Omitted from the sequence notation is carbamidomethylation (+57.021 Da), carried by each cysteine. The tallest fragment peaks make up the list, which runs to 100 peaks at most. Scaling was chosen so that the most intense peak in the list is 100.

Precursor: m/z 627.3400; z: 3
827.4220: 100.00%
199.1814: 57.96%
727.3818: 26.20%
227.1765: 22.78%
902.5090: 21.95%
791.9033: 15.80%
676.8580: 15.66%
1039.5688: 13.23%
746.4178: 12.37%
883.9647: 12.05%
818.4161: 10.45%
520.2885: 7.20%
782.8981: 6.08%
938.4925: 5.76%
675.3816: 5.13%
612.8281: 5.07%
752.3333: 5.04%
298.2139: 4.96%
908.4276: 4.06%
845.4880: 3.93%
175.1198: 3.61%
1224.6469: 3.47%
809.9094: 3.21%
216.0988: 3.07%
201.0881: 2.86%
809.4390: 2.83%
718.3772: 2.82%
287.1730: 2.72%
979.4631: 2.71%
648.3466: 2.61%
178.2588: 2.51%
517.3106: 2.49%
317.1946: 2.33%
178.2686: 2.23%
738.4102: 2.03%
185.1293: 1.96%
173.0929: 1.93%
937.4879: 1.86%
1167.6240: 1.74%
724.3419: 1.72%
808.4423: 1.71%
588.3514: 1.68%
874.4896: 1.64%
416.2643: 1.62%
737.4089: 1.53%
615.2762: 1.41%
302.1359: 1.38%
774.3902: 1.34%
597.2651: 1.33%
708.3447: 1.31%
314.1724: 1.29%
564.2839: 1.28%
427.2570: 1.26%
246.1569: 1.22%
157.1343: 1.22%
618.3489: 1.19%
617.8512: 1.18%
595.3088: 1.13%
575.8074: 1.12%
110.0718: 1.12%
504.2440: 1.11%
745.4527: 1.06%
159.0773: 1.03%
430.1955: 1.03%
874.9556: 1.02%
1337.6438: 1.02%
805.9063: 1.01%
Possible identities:
1. IIAETGAGQHGVASATVAAR: 0.99
Molecular formula: C79H134N26O27
Theoretical neutral mass: 1878.9912 Da
Cleavages seen: 19 of 19
Protein: Tryptophan synthase beta chain (trpB, Q2KE82)
Position in protein: 118-137
Species: Rhizobium etli
Precursor neutral mass: 1878.998 Da
Order taken from the database: none
Peaks accounted for:
imm(H): 110.0718
internal IA-CO: 157.1343
internal TG: 159.0773
internal AT: 173.0929
y1: 175.1198
internal IA: 185.1293
a2: 199.1814
internal AE: 201.0881
b2: 227.1765
y2: 246.1569
b3: 298.2139
internal AET: 302.1359
internal IAE: 314.1724
y3: 317.1946
y4: 416.2643
b4: 427.2570
y5: 517.3106
y11^2: 520.2885
y12-NH3^2: 575.8074
y6: 588.3514
y13^2: 612.8281
y14^2: 648.3466
y7: 675.3816
y15^2: 676.8580
y16-H2O^2: 718.3772
y16^2: 727.3818
y8: 746.4178
y17-H2O^2: 782.8981
y17^2: 791.9033
y18-H2O^2: 818.4161
y18^2: 827.4220
y9: 845.4880
y19-H2O^2: 874.9556
y19^2: 883.9647
y10: 902.5090
y11: 1039.5688
y12: 1167.6240
y13: 1224.6469

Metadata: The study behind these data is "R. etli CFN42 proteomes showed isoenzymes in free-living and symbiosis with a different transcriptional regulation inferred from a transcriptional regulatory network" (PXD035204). The sample was obtained from Rhizobium etli CFN 42. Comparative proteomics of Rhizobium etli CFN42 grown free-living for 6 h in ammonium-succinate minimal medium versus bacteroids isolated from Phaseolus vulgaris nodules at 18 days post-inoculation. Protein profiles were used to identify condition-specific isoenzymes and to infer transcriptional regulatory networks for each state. Conditions of this sample: strain: CFN42; material: bacteroids from root nodules; setting: symbiosis with Phaseolus vulgaris; time: 18 days post-inoculation. Peptides were produced with trypsin as the protease. Fragmentation by HCD; spectra measured on LTQ.